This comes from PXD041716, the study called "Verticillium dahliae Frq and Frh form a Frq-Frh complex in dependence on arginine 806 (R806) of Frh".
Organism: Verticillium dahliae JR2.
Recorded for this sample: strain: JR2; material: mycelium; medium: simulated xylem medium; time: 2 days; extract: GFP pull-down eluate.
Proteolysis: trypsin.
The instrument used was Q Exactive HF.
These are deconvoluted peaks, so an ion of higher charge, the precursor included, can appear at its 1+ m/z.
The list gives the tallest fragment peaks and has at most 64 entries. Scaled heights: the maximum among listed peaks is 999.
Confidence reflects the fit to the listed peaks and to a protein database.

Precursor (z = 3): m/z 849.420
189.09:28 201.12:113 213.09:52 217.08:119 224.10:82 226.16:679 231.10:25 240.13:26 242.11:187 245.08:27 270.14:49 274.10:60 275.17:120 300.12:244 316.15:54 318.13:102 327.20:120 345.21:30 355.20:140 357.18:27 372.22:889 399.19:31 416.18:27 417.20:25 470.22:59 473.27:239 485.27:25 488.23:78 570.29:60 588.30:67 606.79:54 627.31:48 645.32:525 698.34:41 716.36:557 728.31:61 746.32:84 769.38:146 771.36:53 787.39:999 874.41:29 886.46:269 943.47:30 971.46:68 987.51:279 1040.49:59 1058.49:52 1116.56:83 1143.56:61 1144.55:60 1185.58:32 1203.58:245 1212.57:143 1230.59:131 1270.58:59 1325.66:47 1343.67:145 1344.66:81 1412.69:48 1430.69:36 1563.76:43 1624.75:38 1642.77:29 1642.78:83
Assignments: 275.17: y(2) +KQ; 372.22: y(3) +P; 473.27: y(4) +T; 588.30: y(5) +D; 645.32: y(6) +G; 716.36: y(7) +A; 787.39: y(8) +A; 886.46: y(9) +V; 987.51: y(10) +T; 1116.56: y(11) +E; 1203.58: y(12) +S; 488.23: b(5); 746.32: b(7) +EE; 874.41: b(8) +K; 971.46: b(9) +P; 1143.56: b(11) +TA; 1230.59: b(12) +S; 1343.67: b(13) +I; 1430.69: b(14) +S; 570.29: y(5)-H2O; 627.31: y(6)-H2O; 698.34: y(7)-H2O; 769.38: y(8)-H2O; 1185.58: y(12)-H2O; 242.11: b(3)-H2O; 355.20: b(4)-H2O; 470.22: b(5)-H2O; 728.31: b(7)-H2O; 1212.57: b(12)-H2O; 606.79: b(12)-H2O 2+; 1325.66: b(13)-H2O; 1412.69: b(14)-H2O; 771.36: b(15)-H2O 2+; 1642.78: b(16)-H2O; 943.47: a(9); 189.09: int(TS); 201.12: int(SI); 213.09: int(ET-H2O); 217.08: int(SE); 226.16: int(KP); 231.10: int(ET); 245.08: int(DE); 270.14: int(PTA); 274.10: int(GDT); 300.12: int(SET-H2O); 316.15: int(SID); 318.13: int(SET); 327.20: int(KPT); 357.18: int(PTAS); 417.20: int(TSID)
Proposed peptide: ATSIDEEKPTASISETVAAGDTPKQ (prob. 0.99)
Modifications: none | Chemical formula: C106H176N28O44 | Monoisotopic mass: 2545.2395 Da | Intensity explained: 92% | Protein's organism: Verticillium dahliae | Measured neutral mass: 2545.238 Da